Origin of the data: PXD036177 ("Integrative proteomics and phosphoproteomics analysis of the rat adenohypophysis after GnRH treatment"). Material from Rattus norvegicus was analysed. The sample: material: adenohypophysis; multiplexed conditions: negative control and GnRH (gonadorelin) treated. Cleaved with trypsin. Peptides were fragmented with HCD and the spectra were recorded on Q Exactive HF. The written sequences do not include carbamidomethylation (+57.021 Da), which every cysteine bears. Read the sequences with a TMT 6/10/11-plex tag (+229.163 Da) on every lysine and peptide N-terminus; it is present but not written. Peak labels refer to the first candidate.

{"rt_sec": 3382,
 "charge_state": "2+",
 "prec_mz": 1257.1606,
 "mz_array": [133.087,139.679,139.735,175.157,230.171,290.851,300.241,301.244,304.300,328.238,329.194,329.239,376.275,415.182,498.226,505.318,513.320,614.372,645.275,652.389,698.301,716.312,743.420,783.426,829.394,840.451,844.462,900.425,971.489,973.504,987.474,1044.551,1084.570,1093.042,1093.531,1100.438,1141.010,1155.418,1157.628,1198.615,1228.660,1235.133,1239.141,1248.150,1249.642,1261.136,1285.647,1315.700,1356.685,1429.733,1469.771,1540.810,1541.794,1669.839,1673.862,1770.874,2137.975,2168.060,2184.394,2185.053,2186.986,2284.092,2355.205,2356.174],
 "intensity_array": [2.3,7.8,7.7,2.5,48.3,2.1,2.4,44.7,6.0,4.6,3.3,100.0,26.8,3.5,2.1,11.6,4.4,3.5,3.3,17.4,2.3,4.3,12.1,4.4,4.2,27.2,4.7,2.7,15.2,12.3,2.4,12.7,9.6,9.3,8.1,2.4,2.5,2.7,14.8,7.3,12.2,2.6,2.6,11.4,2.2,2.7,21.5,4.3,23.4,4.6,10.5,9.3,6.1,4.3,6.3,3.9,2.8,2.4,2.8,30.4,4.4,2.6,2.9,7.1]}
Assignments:
230.171 tag ion
301.244 a1
329.239 b1
376.275 y1
415.182 internal PSTE
505.318 y2
513.320 b3
614.372 b4
645.275 internal PSTETE
652.389 y3
743.420 b5
783.426 y4
840.451 y5
844.462 b6
971.489 y6
973.504 b7
1044.551 b8
1084.570 y7
1093.042 y18^2
1157.628 b9
1198.615 y8
1228.660 b10
1248.150 parent-H2O^2
1285.647 y9
1315.700 b11
1356.685 y10
1429.733 b12
1469.771 y11
1540.810 y12
1669.839 y13
1673.862 b14
1770.874 y14
2168.060 y18-NH3
2185.053 y18
Leading candidate: VPSTETEALASNLMGMFEK
How sure: very high, 99%
Elemental formula: C104[13C]8H183N23[15N]2O35S2
Monoisotopic mass: 2512.2959 Da
Bonds covered: 17 of 18
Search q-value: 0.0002
Source protein: Rab GDP dissociation inhibitor alpha (Gdi1, P50398)
Location: 119-137